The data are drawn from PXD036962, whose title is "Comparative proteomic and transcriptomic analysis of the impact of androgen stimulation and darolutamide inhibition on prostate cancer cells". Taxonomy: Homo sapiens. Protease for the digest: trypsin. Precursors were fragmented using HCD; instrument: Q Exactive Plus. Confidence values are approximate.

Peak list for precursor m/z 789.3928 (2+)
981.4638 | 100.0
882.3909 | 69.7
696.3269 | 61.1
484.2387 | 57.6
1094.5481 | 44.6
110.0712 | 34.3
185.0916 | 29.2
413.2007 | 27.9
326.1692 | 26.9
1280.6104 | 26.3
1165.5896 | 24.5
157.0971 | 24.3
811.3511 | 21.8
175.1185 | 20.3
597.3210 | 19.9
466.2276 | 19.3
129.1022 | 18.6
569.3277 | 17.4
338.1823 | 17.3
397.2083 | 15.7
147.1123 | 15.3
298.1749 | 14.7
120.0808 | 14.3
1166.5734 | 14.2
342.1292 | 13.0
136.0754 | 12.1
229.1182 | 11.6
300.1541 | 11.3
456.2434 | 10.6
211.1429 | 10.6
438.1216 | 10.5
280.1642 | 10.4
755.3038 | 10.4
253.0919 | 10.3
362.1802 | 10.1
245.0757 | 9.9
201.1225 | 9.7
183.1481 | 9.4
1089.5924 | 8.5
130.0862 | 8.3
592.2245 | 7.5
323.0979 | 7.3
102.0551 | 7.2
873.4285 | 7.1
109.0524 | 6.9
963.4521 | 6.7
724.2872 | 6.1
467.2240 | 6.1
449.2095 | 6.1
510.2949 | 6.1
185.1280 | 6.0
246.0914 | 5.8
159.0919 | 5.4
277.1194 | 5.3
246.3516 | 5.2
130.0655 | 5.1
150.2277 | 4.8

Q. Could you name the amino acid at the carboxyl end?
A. That is arginine (R).

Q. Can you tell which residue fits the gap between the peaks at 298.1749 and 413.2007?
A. That is a gap of 115.0258, so it matches aspartate (D) (residue mass 115.0269).

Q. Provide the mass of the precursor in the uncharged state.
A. A neutral mass of 1576.771 Da follows from (m/z − 1.00728) × 2.

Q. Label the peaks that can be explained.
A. 175.12 [y(1)] | 338.18 [y(2)] | 467.22 [y(3)] | 696.33 [y(6)] | 811.35 [y(7)] | 882.39 [y(8)] | 981.46 [y(9)] | 1094.55 [y(10)] | 1165.59 [y(11)] | 1280.61 [y(12)] | 185.09 [b(2)] | 298.17 [b(3)] | 413.20 [b(4)] | 484.24 [b(5)] | 597.32 [b(6)] | 449.21 [y(3)-H2O] | 963.45 [y(9)-H2O] | 280.16 [b(3)-H2O] | 466.23 [b(5)-H2O] | 157.10 [a(2)] | 456.24 [a(5)] | 569.33 [a(6)] | 183.15 [internal-PL-CO] | 185.13 [internal-AI] | 201.12 [internal-LD-CO] | 211.14 [internal-PL] | 229.12 [internal-LD] | 300.15 [internal-LDA] | 326.17 [internal-PLD] | 397.21 [internal-PLDA] | 102.06 [immonium E] | 136.08 [immonium Y]

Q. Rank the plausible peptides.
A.
* SPLDAIVADGTAEYR (99%)

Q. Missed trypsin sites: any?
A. Missed cleavages: none.

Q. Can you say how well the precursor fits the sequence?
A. Using the theoretical m/z of 789.3939, one obtains an error of -1.4 ppm.